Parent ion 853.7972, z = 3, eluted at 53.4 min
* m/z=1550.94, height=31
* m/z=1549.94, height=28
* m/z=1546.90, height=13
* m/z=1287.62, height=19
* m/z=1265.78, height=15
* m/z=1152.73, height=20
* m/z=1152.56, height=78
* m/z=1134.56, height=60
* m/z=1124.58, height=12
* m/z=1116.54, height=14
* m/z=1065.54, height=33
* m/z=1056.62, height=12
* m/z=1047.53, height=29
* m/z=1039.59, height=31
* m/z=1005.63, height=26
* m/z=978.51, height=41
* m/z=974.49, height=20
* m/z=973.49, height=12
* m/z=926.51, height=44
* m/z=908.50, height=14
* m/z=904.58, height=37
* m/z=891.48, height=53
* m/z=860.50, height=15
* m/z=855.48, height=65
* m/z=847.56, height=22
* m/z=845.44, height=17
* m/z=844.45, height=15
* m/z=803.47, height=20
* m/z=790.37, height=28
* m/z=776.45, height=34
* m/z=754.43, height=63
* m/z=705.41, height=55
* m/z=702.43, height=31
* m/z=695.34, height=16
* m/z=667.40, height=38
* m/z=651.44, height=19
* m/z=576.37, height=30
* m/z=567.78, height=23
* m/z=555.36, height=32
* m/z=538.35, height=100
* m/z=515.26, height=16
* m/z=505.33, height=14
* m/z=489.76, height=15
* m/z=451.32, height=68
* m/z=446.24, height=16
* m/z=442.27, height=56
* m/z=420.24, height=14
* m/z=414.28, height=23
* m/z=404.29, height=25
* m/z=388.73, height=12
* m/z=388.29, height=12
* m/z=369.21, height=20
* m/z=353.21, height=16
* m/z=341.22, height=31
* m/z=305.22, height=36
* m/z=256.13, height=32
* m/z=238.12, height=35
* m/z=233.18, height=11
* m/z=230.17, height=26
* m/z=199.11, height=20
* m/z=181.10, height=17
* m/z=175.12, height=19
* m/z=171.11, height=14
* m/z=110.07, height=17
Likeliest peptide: [TMTpro]-VTAEADSSSPTGILATSESK[TMTpro]
Reliability: high
Could also be: none
PTMs: a TMTpro tag on the N-terminus and a TMTpro tag on K20
Elemental formula: C96[13C]14H185N23[15N]4O41
Calculated monoisotopic mass: 2558.3572 Da
Error: +4.9 ppm
Explained intensity: 53%
Backbone bonds with an ion: 15 of 19
Source protein: Shootin-1 (SHTN1, A0MZ66)
Protein positions: 486-505
Measured neutral mass: 2558.370 Da
Residues the ladder does not order: S9-I13
Labelled peaks: 451.32 y1, 538.35 y2, 667.40 y3, 754.43 y4, 855.48 y5, 926.51 y6, 1039.59 y7, 404.29 b1, 505.33 b2, 576.37 b3, 705.41 b4, 776.45 b5, 891.48 b6, 978.51 b7, 1065.54 b8, 908.50 y6-H2O, 1047.53 b8-H2O, 1134.56 b9-H2O, 171.11 internal-GI, 181.10 internal-PT-H2O, 199.11 internal-PT, 238.12 internal-PTG-H2O, 256.13 internal-PTG, 369.21 internal-PTGI, 305.22 tag ion

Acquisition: The sample is from Homo sapiens. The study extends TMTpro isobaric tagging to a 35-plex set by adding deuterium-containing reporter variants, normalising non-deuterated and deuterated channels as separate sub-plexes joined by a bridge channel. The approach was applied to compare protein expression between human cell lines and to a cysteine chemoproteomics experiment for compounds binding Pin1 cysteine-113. Experimental condition: material: cells. Protein cleavage by trypsin. Precursors were fragmented using HCD.